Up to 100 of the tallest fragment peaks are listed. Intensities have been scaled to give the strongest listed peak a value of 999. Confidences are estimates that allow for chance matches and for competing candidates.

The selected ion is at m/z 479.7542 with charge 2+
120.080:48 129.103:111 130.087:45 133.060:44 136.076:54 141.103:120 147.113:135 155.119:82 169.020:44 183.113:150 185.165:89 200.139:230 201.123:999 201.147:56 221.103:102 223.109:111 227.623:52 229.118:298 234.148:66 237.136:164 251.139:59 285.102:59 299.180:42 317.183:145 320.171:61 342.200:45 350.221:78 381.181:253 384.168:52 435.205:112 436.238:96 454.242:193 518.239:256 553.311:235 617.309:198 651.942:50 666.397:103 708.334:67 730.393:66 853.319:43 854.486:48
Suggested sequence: DLIVHM[+15.9949]SK, almost certain, 99%
Modified residues: oxidation on M6
Molecular formula: C41H71N11O13S
Calculated mass: 957.4954 Da
Error: -1.6 ppm
Peptide ends: one end was not made by the enzyme
Stretches of unproven order: D1-L2
Ion assignments: 129.103 -> y1-H2O | 130.087 -> y1-NH3 | 147.113 -> y1 | 201.123 -> a2 | 229.118 -> b2 | 234.148 -> y2 | 237.136 -> int. VH | 285.102 -> int. HM[+15.9949] | 317.183 -> y3-CH4SO | 342.200 -> b3 | 350.221 -> int. IVH | 381.181 -> y3 | 384.168 -> int. VHM[+15.9949] | 454.242 -> y4-CH4SO | 518.239 -> y4 | 553.311 -> y5-CH4SO | 617.309 -> y5 | 666.397 -> y6-CH4SO | 730.393 -> y6

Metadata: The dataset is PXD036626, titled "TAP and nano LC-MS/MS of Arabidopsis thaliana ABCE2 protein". Organism of origin: Arabidopsis thaliana. Tandem affinity purification of GSRhino-TAP-tagged ABCE2 from Arabidopsis cell suspension cultures, followed by nano LC-MS/MS, to identify ABCE2 interacting proteins involved in translation. Proteins were cut into peptides with trypsin. Data were collected on Orbitrap Exploris 240.